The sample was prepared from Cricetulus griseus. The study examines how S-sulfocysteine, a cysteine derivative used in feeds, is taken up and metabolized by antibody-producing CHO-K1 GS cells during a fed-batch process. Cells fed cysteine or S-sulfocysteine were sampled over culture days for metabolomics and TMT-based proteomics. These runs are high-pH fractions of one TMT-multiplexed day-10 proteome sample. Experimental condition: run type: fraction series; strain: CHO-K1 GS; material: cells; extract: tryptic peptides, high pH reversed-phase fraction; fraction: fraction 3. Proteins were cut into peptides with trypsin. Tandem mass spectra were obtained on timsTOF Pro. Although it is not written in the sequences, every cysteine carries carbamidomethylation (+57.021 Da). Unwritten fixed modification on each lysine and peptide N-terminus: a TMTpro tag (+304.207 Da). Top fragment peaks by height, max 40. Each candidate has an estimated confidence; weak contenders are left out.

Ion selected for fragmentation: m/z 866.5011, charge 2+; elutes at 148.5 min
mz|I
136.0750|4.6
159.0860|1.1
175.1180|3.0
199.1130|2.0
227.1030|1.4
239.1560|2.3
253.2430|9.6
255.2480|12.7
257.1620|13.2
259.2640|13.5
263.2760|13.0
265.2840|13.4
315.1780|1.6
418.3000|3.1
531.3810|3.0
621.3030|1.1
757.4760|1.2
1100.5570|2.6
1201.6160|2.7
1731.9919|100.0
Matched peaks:
175.1180 y1
621.3030 y5
1201.6160 y10
418.3000 b1
531.3810 b2
757.4760 b4
1731.9919 precursor
136.0750 Y immonium
Possible peptides: {"LLPELLQPYGER": "90%"}
Formula: C74[13C]7H131N17[15N]2O22 | Precursor error: -0.9 ppm | Share of listed intensity explained: 58% | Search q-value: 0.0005 | Protein's organism: Cricetulus griseus | Residues the ladder does not order: P3-E4, L5-Q7, P8-E11